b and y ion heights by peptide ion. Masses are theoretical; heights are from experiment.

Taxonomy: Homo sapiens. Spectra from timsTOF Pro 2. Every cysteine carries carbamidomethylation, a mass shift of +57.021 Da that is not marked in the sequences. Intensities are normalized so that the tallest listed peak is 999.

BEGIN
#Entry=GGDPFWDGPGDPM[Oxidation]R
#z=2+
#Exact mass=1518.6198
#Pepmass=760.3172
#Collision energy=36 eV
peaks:
230.08 (729) b3; 327.13 (318) b4; 419.21 (999) y3; 474.20 (239) b5; 534.23 (318) y4; 591.26 (453) y5; 660.28 (446) b6; 688.31 (909) y6;
745.33 (850) y7; 775.30 (221) b7; 832.33 (339) b8; 860.36 (667) y8; 929.38 (273) b9; 1046.44 (380) y9; 1101.43 (463) b11; 1193.50 (156) y10;
1290.56 (342) y11
END

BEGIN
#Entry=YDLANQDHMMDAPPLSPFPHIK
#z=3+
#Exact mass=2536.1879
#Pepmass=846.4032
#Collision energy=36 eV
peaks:
392.18 (203) b3; 494.31 (303) y4; 518.30 (300) y9++; 566.83 (999) y10++; 602.35 (329) y11++; 667.76 (447) b11++; 703.28 (134) b12++; 738.43 (244) y6;
820.35 (229) b7; 825.46 (295) y7; 900.39 (311) b16++; 1035.60 (229) y9
END

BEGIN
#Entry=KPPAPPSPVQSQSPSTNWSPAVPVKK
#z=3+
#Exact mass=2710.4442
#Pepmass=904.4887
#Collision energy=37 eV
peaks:
374.28 (372) y3; 394.24 (443) b4; 471.33 (360) y4; 506.30 (486) y9++; 657.36 (509) y12++; 675.38 (642) b7; 705.89 (709) y13++; 738.49 (396) y7;
743.39 (999) b15++; 749.41 (540) y14++; 813.44 (466) y15++; 825.52 (427) y8; 850.93 (928) b17++; 920.98 (364) y17++; 943.97 (364) b18++; 987.49 (513) b19++;
1011.60 (462) y9; 1071.53 (168) b21++; 1159.61 (486) y22++; 1214.65 (200) b12; 1243.66 (572) y24++; 1301.68 (231) b13; 1410.77 (529) y13; 1625.86 (388) y15
END

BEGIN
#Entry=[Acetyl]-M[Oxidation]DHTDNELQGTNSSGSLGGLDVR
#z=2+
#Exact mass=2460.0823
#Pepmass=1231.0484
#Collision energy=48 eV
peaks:
274.19 (999) y2; 442.14 (80) b3; 502.30 (719) y4; 543.19 (767) b4; 616.34 (743) y6; 729.43 (839) y7; 960.51 (935) y10; 1014.38 (975) b8;
1047.54 (959) y11
END

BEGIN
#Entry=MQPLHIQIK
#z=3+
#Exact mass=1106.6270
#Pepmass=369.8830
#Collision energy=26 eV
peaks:
260.11 (869) b2; 260.20 (551) y2; 319.70 (892) y5++; 388.26 (486) y3; 424.77 (999) y7++; 501.34 (907) y4; 607.30 (562) b5; 638.40 (234) y5;
751.48 (417) y6; 848.54 (245) y7
END

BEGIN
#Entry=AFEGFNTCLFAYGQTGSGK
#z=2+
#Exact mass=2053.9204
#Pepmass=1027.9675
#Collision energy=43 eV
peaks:
405.18 (561) b4; 449.24 (980) y5; 577.29 (631) y6; 634.32 (599) y7; 666.29 (460) b6; 797.38 (391) y8; 868.42 (566) y9; 927.37 (400) b8;
1015.48 (999) y10; 1040.45 (419) b9; 1187.52 (309) b10; 1258.56 (428) b11; 1288.60 (322) y12
END

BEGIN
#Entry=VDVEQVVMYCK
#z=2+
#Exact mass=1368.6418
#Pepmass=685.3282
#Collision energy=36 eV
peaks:
307.14 (349) y2; 314.17 (486) b3; 443.21 (565) b4; 470.21 (340) y3; 571.27 (392) b5; 601.25 (999) y4; 670.34 (799) b6; 700.32 (483) y5;
769.41 (370) b7; 799.38 (702) y6; 927.44 (126) y7; 1056.49 (269) y8; 1155.55 (203) y9; 1270.58 (321) y10
END

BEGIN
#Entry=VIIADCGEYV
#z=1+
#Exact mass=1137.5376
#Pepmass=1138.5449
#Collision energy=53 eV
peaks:
397.28 (241) b4; 512.31 (631) b5; 627.24 (257) y5; 672.34 (362) b6; 729.36 (257) b7; 742.27 (445) y6; 813.31 (250) y7; 858.40 (999) b8;
926.39 (315) y8; 1021.47 (260) b9
END